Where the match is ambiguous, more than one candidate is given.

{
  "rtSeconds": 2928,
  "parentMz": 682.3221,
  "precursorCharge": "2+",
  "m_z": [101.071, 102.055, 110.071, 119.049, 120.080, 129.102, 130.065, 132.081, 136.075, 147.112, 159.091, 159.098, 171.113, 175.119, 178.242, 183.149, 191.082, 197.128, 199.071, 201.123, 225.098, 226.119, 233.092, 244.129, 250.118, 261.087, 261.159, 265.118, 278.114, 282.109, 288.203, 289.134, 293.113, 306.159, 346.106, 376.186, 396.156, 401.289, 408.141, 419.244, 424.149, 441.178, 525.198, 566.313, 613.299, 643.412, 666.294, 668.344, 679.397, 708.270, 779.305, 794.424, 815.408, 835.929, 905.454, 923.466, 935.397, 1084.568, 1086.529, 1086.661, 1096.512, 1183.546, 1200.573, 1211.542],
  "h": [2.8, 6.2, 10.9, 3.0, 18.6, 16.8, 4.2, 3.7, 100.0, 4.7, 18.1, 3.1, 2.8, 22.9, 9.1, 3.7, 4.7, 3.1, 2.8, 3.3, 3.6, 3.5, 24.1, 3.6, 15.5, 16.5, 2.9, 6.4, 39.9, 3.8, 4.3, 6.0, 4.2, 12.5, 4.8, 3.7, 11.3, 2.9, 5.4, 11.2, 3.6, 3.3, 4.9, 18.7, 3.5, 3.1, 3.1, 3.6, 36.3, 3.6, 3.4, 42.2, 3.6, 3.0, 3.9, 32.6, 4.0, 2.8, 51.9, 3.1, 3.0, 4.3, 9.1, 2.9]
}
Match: YNYEDLFIMR
Estimated confidence: 0.99
Not ruled out: n/a
PTMs: none | Molecular formula: C63H90N14O18S | Monoisotopic mass: 1362.6278 Da | Error: +1.3 ppm | Explained intensity: 70% | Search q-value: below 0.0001 | Neutral mass: 1362.630 Da
Peak assignments: immonium E = 102.055 | immonium F = 120.080 | immonium Y = 136.075 | y1 = 175.119 | a2 = 250.118 | b2-NH3 = 261.087 | LF internal = 261.159 | YE-CO internal = 265.118 | b2 = 278.114 | y2-NH3 = 289.134 | YE internal = 293.113 | y2 = 306.159 | DLF internal = 376.186 | YED internal = 408.141 | y3 = 419.244 | b3-NH3 = 424.149 | b3 = 441.178 | y4 = 566.313 | y5 = 679.397 | y6 = 794.424 | y7-H2O = 905.454 | y7 = 923.466 | y8 = 1086.529 | y9-NH3 = 1183.546 | y9 = 1200.573

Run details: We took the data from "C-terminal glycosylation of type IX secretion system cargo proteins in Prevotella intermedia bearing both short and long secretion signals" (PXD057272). The sample was taken from Prevotella intermedia ATCC 25611 = DSM 20706. Experimental condition: strain: ATCC 25611; medium: brain-heart infusion and tryptic soy broth with hemin, vitamin K and cysteine; time: 24 h growth. The digest was prepared with trypsin. Data acquired on Orbitrap Fusion Lumos.